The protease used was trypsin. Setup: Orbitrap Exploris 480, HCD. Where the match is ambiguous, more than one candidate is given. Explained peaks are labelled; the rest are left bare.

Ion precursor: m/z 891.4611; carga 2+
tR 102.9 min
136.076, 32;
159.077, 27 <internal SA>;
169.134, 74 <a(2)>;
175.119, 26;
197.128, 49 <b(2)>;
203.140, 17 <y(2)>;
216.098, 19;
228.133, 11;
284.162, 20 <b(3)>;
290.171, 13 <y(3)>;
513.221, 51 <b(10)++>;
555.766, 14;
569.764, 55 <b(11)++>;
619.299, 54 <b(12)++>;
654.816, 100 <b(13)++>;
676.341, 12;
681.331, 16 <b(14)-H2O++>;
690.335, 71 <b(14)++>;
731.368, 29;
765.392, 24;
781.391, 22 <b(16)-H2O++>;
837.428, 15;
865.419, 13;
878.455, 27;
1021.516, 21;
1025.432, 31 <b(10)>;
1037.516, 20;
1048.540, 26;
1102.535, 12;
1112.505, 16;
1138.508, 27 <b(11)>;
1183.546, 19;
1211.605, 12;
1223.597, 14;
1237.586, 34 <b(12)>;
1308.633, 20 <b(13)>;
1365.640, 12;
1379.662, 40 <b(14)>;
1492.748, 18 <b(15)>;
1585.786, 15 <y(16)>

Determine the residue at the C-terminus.
L/I, that is, leucine or isoleucine.

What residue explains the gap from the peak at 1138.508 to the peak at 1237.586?
Delta = 99.078; match: valine (V) (residue mass 99.068).

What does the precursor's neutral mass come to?
The calculation (m/z − 1.00728) × 2 returns 1780.908 Da.

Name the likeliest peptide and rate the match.
PVSTAEMGDHIVAALSAL 0.99

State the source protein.
3-isopropylmalate dehydrogenase (leuB, A1AZ60), residues 356 to 373.

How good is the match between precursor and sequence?
That is an error of +2.6 ppm, since the calculated m/z is 891.4587.

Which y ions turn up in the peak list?
y2, y3 and y16.